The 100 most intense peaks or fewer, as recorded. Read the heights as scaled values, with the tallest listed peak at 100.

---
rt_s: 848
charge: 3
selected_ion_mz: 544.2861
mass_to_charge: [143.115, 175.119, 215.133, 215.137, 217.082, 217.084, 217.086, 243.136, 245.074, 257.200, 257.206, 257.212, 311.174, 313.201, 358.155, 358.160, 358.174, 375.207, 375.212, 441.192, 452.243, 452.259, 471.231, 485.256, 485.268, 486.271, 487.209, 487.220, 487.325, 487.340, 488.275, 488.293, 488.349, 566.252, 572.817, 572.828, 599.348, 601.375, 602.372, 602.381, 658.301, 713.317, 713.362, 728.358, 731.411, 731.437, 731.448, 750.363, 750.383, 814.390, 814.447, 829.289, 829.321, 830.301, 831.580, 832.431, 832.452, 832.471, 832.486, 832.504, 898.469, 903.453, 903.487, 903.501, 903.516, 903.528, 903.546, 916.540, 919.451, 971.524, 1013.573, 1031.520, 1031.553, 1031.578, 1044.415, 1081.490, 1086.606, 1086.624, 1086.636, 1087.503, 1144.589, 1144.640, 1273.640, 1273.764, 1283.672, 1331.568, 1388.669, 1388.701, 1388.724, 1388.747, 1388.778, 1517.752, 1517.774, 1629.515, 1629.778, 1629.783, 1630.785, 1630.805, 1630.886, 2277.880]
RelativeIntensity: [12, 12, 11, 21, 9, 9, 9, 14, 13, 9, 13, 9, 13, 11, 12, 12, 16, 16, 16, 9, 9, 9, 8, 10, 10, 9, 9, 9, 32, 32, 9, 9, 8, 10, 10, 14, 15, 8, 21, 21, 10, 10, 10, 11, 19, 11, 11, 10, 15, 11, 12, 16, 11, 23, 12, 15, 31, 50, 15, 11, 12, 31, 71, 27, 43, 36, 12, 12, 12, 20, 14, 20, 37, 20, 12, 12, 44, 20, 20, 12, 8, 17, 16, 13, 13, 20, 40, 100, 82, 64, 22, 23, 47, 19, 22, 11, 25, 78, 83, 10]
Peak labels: {"175.119": "y1", "215.137": "a2", "243.136": "b2", "358.160": "b3", "452.243": "y8^2", "487.209": "b4", "487.340": "y4", "488.349": "y4+i", "572.817": "y10^2", "602.372": "y5", "728.358": "b6", "731.411": "y6", "750.363": "y13-18^2", "814.447": "y7-18", "832.452": "y7", "903.487": "y8", "1013.573": "y9-18", "1031.553": "y9", "1144.640": "y10", "1273.640": "y11", "1388.701": "y12", "1517.752": "y13"}
Candidates:
  LEDELQATEDAKLR (very high)
Mods: none | Elemental formula: C68H115N19O27 | Mass error: +9.5 ppm | Bonds covered: 11 of 13 | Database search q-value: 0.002

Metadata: The analysed material came from Homo sapiens. Conditions of this sample: run type: fraction series; strain: IHW09063; material: HLA-homozygous B lymphoblastoid cells; medium: RPMI with 15% fetal bovine serum and sodium pyruvate; extract: HLA-DQ-bound peptides (SPVL3 antibody affinity eluate); fraction: RP-HPLC fraction 18. Sample preparation did not include digestion with a protease. Mass spectrometer: TripleTOF 5600.